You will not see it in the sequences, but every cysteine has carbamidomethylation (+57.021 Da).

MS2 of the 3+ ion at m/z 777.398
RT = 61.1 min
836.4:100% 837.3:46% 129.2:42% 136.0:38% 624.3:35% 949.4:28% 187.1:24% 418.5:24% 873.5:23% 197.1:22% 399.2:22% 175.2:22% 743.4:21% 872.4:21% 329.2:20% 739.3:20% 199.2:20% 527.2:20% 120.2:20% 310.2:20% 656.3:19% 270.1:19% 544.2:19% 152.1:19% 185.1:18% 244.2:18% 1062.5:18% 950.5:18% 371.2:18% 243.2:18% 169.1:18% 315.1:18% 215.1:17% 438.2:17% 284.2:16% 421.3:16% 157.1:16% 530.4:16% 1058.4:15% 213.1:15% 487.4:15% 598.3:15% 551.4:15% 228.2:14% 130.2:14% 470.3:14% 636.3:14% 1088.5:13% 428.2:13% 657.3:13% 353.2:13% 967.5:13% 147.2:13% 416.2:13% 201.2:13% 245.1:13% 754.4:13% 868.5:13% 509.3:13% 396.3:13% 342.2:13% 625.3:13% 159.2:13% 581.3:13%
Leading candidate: GVLEQAGVNVDSVILPDGEQYK (firm)
Formula: C102H164N26O36 | Monoisotopic mass: 2329.1802 Da | Bond coverage: 17 of 21 | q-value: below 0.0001 | From protein: 3-dehydroquinate synthase (aroB, Q8X824) | Neutral mass: 2329.172 Da
Peak assignments:
836.4:100% [y7] 837.3:46% [y7 isotope] 129.2:42% [a2 or y1-18] 136.0:38% [Y immonium] 624.3:35% [y5] 949.4:28% [y8] 187.1:24% [?] 418.5:24% [?] 873.5:23% [b18-18^2+] 197.1:22% [?] 399.2:22% [b4] 175.2:22% [?] 743.4:21% [?] 872.4:21% [?] 329.2:20% [?] 739.3:20% [y6] 199.2:20% [?] 527.2:20% [b5] 120.2:20% [?] 310.2:20% [y2] 656.3:19% [?] 270.1:19% [b3] 544.2:19% [?] 152.1:19% [?] 185.1:18% [?] 244.2:18% [?] 1062.5:18% [y9] 950.5:18% [?] 371.2:18% [a4] 243.2:18% [?] 169.1:18% [?] 315.1:18% [?] 215.1:17% [?] 438.2:17% [y3] 284.2:16% [y4^2+] 421.3:16% [?] 157.1:16% [b2] 530.4:16% [?] 1058.4:15% [?] 213.1:15% [?] 487.4:15% [?] 598.3:15% [b6] 551.4:15% [?] 228.2:14% [?] 130.2:14% [?] 470.3:14% [?] 636.3:14% [?] 1088.5:13% [?] 428.2:13% [?] 657.3:13% [?] 353.2:13% [?] 967.5:13% [b10] 147.2:13% [y1] 416.2:13% [?] 201.2:13% [?] 245.1:13% [?] 754.4:13% [b8] 868.5:13% [b9] 509.3:13% [b5-18] 396.3:13% [?] 342.2:13% [?] 625.3:13% [y5 isotope] 159.2:13% [?] 581.3:13% [y10^2+ or b6-17]

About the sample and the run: Taxon: Escherichia coli. Sample details: material: cell pellet; medium: Mueller-Hinton II broth; time: overnight culture. enzyme=trypsin. Acquired on Orbitrap Fusion Lumos with HCD. The fragment scans are low resolution (about ±0.5 m/z).